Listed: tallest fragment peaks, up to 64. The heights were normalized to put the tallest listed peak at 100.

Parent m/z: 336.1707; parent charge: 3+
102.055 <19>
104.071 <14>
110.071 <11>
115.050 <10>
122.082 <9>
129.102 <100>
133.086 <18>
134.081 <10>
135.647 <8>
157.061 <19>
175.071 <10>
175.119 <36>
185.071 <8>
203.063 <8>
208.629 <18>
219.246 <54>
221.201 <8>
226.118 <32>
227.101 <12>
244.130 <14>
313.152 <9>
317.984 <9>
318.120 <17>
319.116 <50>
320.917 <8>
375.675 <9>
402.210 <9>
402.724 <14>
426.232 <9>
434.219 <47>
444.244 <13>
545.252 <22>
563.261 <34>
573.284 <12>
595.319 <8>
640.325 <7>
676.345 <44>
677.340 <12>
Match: SDKLEVC(cam)R, probability 99%
Mods: carbamidomethylation on C7; Elemental formula: C40H71N13O15S; Share of listed intensity explained: 43%; Protein match: Muscleblind-like protein 3 (MBNL3, Q9NUK0); Residues: 174-181; Taxon: Homo sapiens; Measured neutral mass: 1005.490 Da; Order not fixed by the main ion series: S1-D2, V6-C7
Peak identities: y1 at 175.119; y3 at 434.219; y4 at 563.261; y5 at 676.345; y5 3+ at 226.118; y6 2+ at 402.724; b2 at 203.063; b4 at 444.244; b5 at 573.284; y2-NH3 at 318.120; y4-H2O at 545.252; b3-H2O at 313.152; b4-H2O at 426.232; a2 at 175.071; Imm-E at 102.055

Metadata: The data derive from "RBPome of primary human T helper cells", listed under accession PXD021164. Sample origin: Homo sapiens. Conditions of this sample: material: CD4+ T helper cells (TH0 culture); treatment: UV crosslinking; extract: oligo-dT RNA interactome capture eluate, RNase treated. The protease used was trypsin. Peptides were fragmented with HCD and the spectra were recorded on Q Exactive HF.